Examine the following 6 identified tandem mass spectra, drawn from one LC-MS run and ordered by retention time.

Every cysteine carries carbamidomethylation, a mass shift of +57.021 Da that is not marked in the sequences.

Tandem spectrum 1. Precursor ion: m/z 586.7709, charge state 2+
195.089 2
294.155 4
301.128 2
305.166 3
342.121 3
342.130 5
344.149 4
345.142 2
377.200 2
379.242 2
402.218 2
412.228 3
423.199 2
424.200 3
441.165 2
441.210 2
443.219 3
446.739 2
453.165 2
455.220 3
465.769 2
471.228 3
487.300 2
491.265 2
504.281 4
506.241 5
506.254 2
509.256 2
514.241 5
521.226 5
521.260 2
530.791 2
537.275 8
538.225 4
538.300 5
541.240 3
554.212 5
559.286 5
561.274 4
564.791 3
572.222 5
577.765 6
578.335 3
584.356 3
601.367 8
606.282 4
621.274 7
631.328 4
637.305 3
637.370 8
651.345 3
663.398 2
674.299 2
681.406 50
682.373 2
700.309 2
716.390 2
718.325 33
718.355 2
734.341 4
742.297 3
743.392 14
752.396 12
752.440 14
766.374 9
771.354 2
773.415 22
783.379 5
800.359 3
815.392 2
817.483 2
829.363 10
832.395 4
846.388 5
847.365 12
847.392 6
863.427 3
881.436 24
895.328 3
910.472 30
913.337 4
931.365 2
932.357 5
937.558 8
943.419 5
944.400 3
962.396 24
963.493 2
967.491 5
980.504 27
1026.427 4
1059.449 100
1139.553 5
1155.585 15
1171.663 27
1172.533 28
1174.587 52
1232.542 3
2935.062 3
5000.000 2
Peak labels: 377.200 -> y3 +TEK; 506.241 -> y4 +E; 621.274 -> y5 +D; 718.325 -> y6 +P; 847.365 -> y7 +E; 962.396 -> y8 +D; 1059.449 -> y9 +P; 455.220 -> b4; 1026.427 -> b9; 700.309 -> y6-H2O; 829.363 -> y7-H2O; 521.226 -> y9-H2O++; 577.765 -> precursor-H2O++; 1172.533 -> precursor; 342.130 -> internal PDE; 554.212 -> internal PDEPD; 572.222 -> internal PDETE
Peptide matches:
- LPDEPDETEK	0.99

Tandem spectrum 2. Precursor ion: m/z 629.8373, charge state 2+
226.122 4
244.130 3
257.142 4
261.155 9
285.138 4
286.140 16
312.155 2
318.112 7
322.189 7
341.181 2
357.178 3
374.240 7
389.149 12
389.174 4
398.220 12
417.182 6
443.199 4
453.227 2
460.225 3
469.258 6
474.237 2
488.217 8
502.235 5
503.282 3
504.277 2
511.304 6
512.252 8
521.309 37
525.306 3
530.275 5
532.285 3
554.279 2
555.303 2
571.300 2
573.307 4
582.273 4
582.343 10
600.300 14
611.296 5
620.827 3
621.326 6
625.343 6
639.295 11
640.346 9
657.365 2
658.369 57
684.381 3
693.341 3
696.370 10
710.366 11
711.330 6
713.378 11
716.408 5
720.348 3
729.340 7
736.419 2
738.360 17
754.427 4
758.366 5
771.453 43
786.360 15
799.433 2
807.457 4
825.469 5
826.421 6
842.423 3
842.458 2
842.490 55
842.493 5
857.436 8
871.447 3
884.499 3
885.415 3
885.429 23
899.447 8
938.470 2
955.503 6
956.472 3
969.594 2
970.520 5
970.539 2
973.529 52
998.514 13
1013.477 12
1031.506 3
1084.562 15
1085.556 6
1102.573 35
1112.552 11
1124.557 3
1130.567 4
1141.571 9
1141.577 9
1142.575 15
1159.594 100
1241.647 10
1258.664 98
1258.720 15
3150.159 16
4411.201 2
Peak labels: 261.155 -> y2 +NK; 374.240 -> y3 +L; 521.309 -> y4 +F; 658.369 -> y5 +H; 771.453 -> y6 +L; 842.490 -> y7 +A; 973.529 -> y8 +M; 1102.573 -> y9 +E; 1159.594 -> y10 +G; 286.140 -> b3 +VGE; 417.182 -> b4 +M; 488.217 -> b5 +A; 738.360 -> b7 +LH; 885.429 -> b8 +F; 998.514 -> b9 +L; 1112.552 -> b10 +N; 244.130 -> y2-NH3; 504.277 -> y4-NH3; 754.427 -> y6-NH3; 825.469 -> y7-NH3; 1084.562 -> y9-H2O; 1141.577 -> y10-H2O; 1142.575 -> y10-NH3; 571.300 -> y10-H2O++; 720.348 -> b7-H2O; 460.225 -> a5; 710.366 -> a7; 857.436 -> a8; 970.520 -> a9; 620.827 -> precursor-H2O++; 621.326 -> precursor-NH3++; 1258.664 -> precursor; 318.112 -> internal GEM; 322.189 -> internal ALH; 389.149 -> internal GEMA; 398.220 -> internal LHF; 453.227 -> internal MALH; 469.258 -> internal ALHF; 511.304 -> internal LHFL; 1085.556 -> y9-H2O isotope
Peptide matches:
- VGEMALHFLNK	0.99

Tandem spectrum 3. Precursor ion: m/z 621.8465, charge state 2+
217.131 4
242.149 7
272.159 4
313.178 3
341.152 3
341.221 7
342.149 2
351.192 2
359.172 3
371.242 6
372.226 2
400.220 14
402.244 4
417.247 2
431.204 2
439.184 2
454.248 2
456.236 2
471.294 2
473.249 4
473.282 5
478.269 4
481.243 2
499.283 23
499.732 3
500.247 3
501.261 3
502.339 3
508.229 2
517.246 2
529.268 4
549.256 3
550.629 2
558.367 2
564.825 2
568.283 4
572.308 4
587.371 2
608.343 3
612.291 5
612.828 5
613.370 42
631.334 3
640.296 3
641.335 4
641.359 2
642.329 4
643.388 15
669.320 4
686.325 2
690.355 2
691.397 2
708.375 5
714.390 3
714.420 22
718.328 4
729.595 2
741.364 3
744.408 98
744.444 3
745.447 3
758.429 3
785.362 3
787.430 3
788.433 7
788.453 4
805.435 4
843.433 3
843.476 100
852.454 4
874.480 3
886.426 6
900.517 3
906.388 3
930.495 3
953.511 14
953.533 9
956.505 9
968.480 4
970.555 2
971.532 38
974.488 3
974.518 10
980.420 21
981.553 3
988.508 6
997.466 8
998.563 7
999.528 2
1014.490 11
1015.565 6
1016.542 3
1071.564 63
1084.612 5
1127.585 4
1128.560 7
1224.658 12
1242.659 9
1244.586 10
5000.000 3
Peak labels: 371.242 -> y3 +VPR; 613.370 -> y5 +IE; 744.408 -> y6 +M; 843.476 -> y7 +V; 1084.612 -> y9 +LQ; 272.159 -> b3 +SAL; 400.220 -> b4 +Q; 499.283 -> b5 +V; 971.532 -> b9; 953.533 -> y8-H2O; 953.511 -> b9-H2O; 372.226 -> a4; 471.294 -> a5; 242.149 -> internal LQ; 341.221 -> internal LQV
Peptide matches:
- SALQVMIEVPR	0.99

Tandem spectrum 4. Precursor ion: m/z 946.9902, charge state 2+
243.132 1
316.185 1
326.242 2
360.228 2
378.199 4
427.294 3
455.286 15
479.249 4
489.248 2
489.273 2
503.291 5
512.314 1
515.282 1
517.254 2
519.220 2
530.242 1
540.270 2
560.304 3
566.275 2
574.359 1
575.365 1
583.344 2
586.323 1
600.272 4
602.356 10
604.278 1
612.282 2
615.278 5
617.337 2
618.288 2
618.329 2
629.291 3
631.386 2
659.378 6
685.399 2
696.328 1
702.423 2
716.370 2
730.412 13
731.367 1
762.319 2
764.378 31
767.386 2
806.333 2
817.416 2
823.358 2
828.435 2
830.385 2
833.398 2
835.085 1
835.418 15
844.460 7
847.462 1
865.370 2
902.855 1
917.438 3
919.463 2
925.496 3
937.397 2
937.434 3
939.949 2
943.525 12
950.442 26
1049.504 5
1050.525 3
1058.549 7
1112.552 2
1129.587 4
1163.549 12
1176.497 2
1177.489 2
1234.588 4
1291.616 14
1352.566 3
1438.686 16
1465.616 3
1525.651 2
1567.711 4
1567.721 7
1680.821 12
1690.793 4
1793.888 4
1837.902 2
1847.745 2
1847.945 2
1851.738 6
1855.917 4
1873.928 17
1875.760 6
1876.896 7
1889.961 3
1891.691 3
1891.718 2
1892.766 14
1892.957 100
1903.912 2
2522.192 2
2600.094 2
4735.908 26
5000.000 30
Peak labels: 378.199 -> y4; 479.249 -> y5 +T; 566.275 -> y6 +S; 764.378 -> y8 +PT; 835.418 -> y9 +A; 950.442 -> y10 +D; 1049.504 -> y11 +V; 1163.549 -> y12 +N; 1234.588 -> y13 +A; 1291.616 -> y14 +G; 1438.686 -> y15 +F; 1567.721 -> y16 +E; 1680.821 -> y17 +L; 1793.888 -> y18 +L; 326.242 -> b3 +VLL; 455.286 -> b4 +E; 602.356 -> b5 +F; 659.378 -> b6 +G; 730.412 -> b7 +A; 844.460 -> b8 +N; 943.525 -> b9 +V; 1058.549 -> b10 +D; 1129.587 -> b11 +A; 817.416 -> y9-H2O; 925.496 -> b9-H2O; 1112.552 -> b11-NH3; 427.294 -> a4; 574.359 -> a5; 1892.957 -> precursor; 243.132 -> internal LE
Peptide matches:
- VLLEFGANVDAPTSTSSGK	0.99

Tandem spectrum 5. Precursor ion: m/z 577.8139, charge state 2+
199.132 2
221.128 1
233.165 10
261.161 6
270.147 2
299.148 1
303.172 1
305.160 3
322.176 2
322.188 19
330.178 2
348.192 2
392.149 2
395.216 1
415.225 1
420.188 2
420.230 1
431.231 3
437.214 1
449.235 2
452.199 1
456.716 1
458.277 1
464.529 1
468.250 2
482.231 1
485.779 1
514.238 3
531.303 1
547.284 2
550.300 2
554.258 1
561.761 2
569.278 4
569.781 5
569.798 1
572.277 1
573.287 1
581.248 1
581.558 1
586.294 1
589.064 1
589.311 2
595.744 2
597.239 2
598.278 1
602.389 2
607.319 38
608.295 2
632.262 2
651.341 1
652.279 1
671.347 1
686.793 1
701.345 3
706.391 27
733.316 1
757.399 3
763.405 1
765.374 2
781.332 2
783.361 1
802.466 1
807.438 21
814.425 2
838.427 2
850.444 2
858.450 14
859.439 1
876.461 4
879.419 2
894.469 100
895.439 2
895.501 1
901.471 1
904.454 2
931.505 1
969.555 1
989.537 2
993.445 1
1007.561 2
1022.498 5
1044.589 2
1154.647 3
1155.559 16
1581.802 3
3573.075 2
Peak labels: 322.188 -> y2 +FR; 437.214 -> y3 +D; 550.300 -> y4 +I; 607.319 -> y5 +G; 706.391 -> y6 +V; 807.438 -> y7 +T; 894.469 -> y8 +S; 1007.561 -> y9 +I; 261.161 -> b2 +FI; 348.192 -> b3 +S; 449.235 -> b4 +T; 305.160 -> y2-NH3; 420.188 -> y3-NH3; 589.311 -> y5-H2O; 395.216 -> y7-H2O++; 876.461 -> y8-H2O; 989.537 -> y9-H2O; 330.178 -> b3-H2O; 431.231 -> b4-H2O; 233.165 -> a2
Peptide matches:
- FISTVGIDFR	0.99

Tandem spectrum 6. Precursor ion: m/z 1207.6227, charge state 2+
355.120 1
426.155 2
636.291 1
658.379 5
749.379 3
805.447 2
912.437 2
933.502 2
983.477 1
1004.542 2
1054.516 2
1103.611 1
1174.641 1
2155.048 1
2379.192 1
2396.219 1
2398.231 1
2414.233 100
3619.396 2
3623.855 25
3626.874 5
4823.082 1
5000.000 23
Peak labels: 355.120 -> b3 +GHC; 426.155 -> b4 +A; 636.291 -> b6 +PI; 749.379 -> b7 +L; 912.437 -> b8 +Y; 983.477 -> b9 +A; 1054.516 -> b10 +A
Peptide matches:
- GHCAPILYAAWAEAGAFPVGDLK	0.90

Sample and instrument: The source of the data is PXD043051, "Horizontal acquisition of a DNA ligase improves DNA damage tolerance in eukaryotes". Sample from Adineta vaga. Sample conditions: material: whole animal soluble protein extract. Digestion enzyme: trypsin. The measurements were made on timsTOF Pro.